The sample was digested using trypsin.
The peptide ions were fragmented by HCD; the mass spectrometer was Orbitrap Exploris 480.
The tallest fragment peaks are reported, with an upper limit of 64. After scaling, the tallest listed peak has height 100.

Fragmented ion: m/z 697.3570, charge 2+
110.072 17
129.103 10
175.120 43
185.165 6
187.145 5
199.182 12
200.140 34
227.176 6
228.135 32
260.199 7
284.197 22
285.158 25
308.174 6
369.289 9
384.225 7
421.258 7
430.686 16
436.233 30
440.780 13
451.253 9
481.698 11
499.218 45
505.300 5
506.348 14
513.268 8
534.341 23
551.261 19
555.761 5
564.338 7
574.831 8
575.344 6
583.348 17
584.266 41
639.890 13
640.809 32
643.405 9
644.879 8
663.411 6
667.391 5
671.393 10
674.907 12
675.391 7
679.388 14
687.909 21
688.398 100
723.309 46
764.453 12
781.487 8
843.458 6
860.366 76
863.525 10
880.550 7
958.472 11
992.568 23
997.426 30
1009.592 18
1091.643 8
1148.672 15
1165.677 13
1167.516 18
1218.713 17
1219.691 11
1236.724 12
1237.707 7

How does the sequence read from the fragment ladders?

The precursor sits at m/z 697.3570 with charge 2+, so the neutral mass is 1392.699 Da.

y ions read from the C-terminal end; the starting point is water plus a proton (19.018):
y1 175.120: +156.102 = R
y? 436.233: +261.113 = possibly F + N
y? 551.261: +115.028 = D
y? 723.309: +172.048 = possibly D + G
y? 860.366: +137.057 = H
y? 997.426: +137.060 = H
y? 1167.516: +170.090 = possibly A + V, or G + L/I
MH+ minus the last y ion: 226.19 = an unassigned stretch

The b ladder begins at 1.007 (a proton) and is read from the N-terminus:
b2 227.176: +226.169 = maybe L/I + L/I
b3 284.197: +57.021 = G
b5 534.341: +250.144 = possibly H + L/I
b6 671.393: +137.052 = H
b8 843.458: +172.065 = possibly A + T, or D + G
b9 958.472: +115.014 = D

Given the precursor mass, the b ion at 284.197 and the y ion at 997.426 break bonds that are 113.09 apart: L/I

These steps get as far as <gap 226.169>GLHH<gap 172.065>D<gap 261.113>R, leaving the gaps open. L stands for leucine or isoleucine, which have the same mass.

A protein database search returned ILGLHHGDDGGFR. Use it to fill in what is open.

226.169 = IL (calculated 226.168)
172.065 = GD (calculated 172.048)
261.113 = GGF (calculated 261.111)
Its calculated mass is 1392.690 Da, and the precursor gives 1392.699.

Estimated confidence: 99%
Assigned peaks:
y8: 860.366
y7: 723.309
y9²⁺: 499.218
y1: 175.120
y11²⁺: 584.266
y12²⁺: 640.809
y4: 436.233
y9: 997.426
b5: 534.341
b3: 284.197
y5: 551.261
y11: 1167.516
Imm-H: 110.072
y8²⁺: 430.686
a5: 506.348
a2: 199.182
b9: 958.472
b6: 671.393
a6: 643.405
internal LGLH: 421.258
b2: 227.176
internal GLH: 308.174
b8: 843.458
y10²⁺: 555.761
Likely also present: NLGVEVTVIHRR (2+), giving b2 228.135, b3 285.158, b4 384.225, b5 513.268, y7 880.550, y8 1009.592, y10 1165.677